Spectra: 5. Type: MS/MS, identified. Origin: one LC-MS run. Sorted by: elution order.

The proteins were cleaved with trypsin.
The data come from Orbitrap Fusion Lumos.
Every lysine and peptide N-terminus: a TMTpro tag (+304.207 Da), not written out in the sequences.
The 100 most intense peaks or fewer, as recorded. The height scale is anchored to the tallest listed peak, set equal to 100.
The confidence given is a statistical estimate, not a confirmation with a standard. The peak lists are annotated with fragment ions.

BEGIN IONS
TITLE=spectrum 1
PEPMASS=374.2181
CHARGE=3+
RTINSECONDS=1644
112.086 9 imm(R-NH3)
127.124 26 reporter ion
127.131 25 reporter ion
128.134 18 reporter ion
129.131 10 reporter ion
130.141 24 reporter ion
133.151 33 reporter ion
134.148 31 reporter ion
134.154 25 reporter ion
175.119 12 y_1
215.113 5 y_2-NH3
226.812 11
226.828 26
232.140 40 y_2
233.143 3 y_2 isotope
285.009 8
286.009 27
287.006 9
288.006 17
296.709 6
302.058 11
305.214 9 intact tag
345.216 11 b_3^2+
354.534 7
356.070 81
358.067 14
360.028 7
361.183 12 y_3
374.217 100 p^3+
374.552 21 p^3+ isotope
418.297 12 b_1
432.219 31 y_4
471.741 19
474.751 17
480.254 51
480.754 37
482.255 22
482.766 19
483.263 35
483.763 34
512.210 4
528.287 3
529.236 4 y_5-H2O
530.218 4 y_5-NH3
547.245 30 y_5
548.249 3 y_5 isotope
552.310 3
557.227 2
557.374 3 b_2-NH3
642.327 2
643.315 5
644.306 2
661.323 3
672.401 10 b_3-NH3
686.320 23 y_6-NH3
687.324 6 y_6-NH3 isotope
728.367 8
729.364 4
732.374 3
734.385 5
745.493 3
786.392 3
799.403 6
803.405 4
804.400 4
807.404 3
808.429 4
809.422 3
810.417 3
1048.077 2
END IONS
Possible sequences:
#1 IRDAEGR 98%
Monoisotopic mass: 1119.6321 Da
Precursor error: +0.3 ppm
Intensity explained: 50%
Observed mass: 1119.632 Da

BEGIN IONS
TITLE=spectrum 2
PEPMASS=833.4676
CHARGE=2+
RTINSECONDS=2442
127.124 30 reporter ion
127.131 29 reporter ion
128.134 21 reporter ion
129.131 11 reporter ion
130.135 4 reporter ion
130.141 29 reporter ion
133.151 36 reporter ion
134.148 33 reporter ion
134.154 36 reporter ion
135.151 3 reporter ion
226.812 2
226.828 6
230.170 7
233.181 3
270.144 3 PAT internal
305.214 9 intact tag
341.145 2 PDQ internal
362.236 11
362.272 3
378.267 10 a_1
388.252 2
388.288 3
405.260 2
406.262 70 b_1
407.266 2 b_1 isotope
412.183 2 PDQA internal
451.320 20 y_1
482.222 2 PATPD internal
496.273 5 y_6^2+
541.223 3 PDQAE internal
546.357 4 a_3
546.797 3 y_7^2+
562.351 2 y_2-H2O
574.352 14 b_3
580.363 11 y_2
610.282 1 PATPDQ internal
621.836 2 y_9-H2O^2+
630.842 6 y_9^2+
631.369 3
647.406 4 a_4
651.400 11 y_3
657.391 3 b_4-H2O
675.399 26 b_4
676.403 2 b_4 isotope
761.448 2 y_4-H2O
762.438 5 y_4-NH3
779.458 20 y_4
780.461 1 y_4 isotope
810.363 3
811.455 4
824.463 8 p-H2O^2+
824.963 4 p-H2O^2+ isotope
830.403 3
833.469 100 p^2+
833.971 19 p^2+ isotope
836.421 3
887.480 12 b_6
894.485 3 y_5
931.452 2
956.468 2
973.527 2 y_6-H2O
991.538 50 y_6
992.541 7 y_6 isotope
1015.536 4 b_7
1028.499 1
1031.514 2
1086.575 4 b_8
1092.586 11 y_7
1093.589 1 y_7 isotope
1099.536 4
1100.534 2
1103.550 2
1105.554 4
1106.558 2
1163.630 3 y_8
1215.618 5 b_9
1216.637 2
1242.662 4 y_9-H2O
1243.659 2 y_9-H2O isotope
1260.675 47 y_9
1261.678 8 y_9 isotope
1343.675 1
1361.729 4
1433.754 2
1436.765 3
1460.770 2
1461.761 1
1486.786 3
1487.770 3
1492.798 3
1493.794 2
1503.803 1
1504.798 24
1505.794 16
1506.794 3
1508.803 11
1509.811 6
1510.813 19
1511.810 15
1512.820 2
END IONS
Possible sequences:
#1 TPATPDQAEK 99%
Monoisotopic mass: 1664.9230 Da
Precursor error: -1.4 ppm
Intensity explained: 80%
Observed mass: 1664.921 Da

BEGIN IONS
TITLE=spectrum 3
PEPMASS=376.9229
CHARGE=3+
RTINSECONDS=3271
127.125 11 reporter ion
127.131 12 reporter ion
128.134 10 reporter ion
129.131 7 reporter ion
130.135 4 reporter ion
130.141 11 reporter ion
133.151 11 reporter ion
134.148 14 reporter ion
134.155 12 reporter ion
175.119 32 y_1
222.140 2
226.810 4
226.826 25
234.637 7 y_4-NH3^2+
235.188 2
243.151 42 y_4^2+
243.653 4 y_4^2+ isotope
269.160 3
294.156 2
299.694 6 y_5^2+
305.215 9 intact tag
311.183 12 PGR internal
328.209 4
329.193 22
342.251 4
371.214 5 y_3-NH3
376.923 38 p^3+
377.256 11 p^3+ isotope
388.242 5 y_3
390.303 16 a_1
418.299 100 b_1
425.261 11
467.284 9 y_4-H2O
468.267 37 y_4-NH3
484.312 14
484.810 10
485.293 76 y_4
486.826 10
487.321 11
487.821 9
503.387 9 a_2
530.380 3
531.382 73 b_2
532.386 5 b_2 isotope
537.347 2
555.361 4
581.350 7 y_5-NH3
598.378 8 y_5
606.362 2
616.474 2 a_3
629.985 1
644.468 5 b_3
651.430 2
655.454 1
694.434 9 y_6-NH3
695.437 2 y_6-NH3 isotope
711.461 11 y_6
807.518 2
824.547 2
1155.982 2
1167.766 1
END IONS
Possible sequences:
#1 LLIPGRR 85%
#2 none of these 15%
Monoisotopic mass: 1127.7464 Da
Precursor error: +0.5 ppm
Intensity explained: 80%
Observed mass: 1127.747 Da

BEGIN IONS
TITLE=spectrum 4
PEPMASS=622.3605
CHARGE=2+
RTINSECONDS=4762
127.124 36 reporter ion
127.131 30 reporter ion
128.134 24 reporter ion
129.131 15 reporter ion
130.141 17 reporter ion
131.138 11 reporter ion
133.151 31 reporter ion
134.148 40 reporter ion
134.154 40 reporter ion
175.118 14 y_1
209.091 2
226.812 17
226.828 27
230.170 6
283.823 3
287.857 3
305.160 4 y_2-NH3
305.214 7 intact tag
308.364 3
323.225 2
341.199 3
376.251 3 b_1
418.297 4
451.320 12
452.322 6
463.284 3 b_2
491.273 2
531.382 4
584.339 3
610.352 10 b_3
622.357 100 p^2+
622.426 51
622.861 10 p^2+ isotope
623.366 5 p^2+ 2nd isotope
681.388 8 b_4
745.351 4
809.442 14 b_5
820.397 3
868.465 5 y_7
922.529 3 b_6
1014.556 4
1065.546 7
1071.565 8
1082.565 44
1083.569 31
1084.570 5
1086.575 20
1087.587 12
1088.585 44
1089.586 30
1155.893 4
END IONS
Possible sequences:
#1 ASFAQLFR 95%
Monoisotopic mass: 1242.7045 Da
Precursor error: +1.5 ppm
Intensity explained: 54%
Observed mass: 1242.706 Da

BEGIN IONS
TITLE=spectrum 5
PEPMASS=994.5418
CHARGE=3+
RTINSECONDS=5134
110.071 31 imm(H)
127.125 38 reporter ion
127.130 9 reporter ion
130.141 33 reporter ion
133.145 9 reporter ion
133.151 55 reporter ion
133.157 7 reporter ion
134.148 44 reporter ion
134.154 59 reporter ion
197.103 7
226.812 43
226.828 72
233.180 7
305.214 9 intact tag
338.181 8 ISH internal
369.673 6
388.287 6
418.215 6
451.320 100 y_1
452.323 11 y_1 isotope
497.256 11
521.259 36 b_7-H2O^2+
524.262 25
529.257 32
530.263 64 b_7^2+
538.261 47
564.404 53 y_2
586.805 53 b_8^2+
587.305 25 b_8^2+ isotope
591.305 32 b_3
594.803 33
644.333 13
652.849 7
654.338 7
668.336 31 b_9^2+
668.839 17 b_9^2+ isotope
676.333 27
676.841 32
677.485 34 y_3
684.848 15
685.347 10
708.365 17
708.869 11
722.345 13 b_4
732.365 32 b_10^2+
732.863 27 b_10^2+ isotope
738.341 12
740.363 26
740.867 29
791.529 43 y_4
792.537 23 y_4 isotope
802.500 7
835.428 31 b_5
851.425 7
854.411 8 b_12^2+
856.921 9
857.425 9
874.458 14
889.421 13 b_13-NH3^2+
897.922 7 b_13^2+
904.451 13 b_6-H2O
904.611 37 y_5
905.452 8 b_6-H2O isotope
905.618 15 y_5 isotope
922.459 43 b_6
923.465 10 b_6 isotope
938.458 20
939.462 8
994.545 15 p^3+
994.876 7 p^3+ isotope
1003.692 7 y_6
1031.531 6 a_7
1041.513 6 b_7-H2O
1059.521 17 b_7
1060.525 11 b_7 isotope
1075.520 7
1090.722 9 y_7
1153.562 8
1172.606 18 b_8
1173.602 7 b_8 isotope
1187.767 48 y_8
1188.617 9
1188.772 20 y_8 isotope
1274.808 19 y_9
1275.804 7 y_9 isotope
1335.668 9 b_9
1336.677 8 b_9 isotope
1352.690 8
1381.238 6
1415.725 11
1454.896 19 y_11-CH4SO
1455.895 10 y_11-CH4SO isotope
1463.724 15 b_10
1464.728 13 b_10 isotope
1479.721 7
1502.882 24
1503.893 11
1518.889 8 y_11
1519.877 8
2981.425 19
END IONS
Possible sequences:
#1 GNDMISHLYQPM(ox)SPSVLNLIK 99%
Monoisotopic mass: 2980.6011 Da
Precursor error: +0.8 ppm
Intensity explained: 66%
Observed mass: 2980.604 Da